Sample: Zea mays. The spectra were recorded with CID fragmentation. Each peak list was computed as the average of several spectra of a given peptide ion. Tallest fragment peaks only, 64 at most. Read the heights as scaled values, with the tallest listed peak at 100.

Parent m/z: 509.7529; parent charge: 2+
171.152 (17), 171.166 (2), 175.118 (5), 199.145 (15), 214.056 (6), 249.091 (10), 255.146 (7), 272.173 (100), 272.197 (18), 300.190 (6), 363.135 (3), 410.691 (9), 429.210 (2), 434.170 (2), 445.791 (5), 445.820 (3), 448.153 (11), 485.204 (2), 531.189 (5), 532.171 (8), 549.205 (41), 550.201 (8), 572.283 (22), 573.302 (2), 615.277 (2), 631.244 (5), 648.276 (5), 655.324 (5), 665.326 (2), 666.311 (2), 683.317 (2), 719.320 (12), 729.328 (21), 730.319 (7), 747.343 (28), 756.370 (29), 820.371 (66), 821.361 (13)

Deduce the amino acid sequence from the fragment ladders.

Precursor neutral mass is 1017.491 Da (m/z 509.7529, charge state 2+).

y series | from C-terminus | start H2O + H+ (19.018):
y1 175.118: +156.100 = R
y2 272.173: +97.055 = P
y 572.283: +300.110 = possibly H + Y, or N + W
y 719.320: +147.037 = M(+15.99)
y 820.371: +101.051 = T
MH+ - last y ion: 198.13 = possibly V + V

Series: b; read from: N-terminus; start: a proton (1.007):
b2 199.145: +198.138 = possibly V + V
b3 300.190: +101.045 = T
b 747.343: +447.153 = a stretch that the mass alone does not identify
The whole peptide (MH+ - H2O) lies 253.14 above the last b ion, matching possibly P + R

These steps get as far as (198.138 Da)TM(ox)(300.110 Da)PR, leaving the gaps open.

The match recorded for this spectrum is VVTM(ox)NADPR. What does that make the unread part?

198.138: VV, 198.137 by calculation
300.110: NAD, 300.107 by calculation
Total: 1017.491 Da calculated, 1017.491 Da from the precursor.

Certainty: 99%
Marked peaks:
175.118  y1 +R
272.173  y2 +P
572.283  y5 +NAD
719.320  y6 +M(ox)
820.371  y7 +T
410.691  y7^2+
199.145  b2 +VV
300.190  b3 +T
747.343  b7
255.146  y2-17
655.324  y6-64
756.370  y7-64
429.210  b4-18
615.277  b6-17
729.328  b7-18
730.319  b7-17
171.152  a2
272.197  a3
249.091  int(TM(ox))
363.135  int(TM(ox)N)
434.170  int(TM(ox)NA)
448.153  int(M(ox)NAD)
821.361  y7 iso1